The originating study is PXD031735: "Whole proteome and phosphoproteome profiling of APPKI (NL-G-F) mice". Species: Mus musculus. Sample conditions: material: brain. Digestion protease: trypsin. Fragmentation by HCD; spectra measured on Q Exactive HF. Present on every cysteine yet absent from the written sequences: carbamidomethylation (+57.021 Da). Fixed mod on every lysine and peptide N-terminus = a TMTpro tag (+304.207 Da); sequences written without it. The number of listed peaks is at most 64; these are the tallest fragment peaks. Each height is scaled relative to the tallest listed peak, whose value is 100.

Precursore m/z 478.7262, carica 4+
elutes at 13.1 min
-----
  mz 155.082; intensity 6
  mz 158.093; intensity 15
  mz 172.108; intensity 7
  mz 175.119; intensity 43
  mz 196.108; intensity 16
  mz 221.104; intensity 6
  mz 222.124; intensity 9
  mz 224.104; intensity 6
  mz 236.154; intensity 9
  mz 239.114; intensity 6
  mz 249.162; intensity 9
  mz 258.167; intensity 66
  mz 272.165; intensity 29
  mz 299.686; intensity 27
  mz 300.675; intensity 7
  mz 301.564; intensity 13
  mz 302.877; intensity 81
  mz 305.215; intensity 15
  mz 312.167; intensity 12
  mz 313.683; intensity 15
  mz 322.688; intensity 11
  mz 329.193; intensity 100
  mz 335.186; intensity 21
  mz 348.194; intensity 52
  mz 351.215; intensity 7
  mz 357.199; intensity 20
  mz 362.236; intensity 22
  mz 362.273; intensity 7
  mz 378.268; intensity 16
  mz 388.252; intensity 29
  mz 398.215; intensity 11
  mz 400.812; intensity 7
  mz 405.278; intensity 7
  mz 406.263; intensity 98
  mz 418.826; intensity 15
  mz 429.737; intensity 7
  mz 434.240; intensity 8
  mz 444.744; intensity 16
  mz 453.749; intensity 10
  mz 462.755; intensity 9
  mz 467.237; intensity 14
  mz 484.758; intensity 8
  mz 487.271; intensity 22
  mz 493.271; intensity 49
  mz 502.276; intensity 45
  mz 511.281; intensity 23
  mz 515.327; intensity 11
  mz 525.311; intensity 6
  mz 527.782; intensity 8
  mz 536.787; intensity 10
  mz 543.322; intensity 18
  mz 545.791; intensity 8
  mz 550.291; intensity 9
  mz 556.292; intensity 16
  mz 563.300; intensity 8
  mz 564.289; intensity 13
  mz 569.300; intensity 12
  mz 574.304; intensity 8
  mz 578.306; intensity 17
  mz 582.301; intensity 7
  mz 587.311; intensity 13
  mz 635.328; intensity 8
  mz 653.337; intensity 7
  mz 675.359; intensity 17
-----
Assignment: THTS[Phospho]PPRAPSS[Phospho]PGR
Match confidence: 0.50
Competing matches: THT[Phospho]SPPRAPSS[Phospho]PGR (0.35); THTS[Phospho]PPRAPS[Phospho]SPGR (0.05); THT[Phospho]SPPRAPS[Phospho]SPGR (0.05)
Protein match: Hepatic and glial cell adhesion molecule (Hepacam, Q640R3) | Residues: 376-389 | Organism: Mus musculus
Assignments (best match): y(1)-17 = 158.093; y(1) = 175.119; b(2)^2 = 272.165; cleaved tag = 305.215; y(3)-17 = 312.167; b(3)-18^2 = 313.683; b(3)^2 = 322.688; y(3) = 329.193; internal PPR = 351.215; b(4)-98^2 = 357.199; a(1) = 378.268; y(4)-98 = 398.215; b(1) = 406.263; y(9)-98^2 = 453.749; y(10)-98^2 = 502.276; a(2) = 515.327; b(2)-18 = 525.311; b(2) = 543.322; y(6)-98 = 582.301; y(7)-98 = 653.337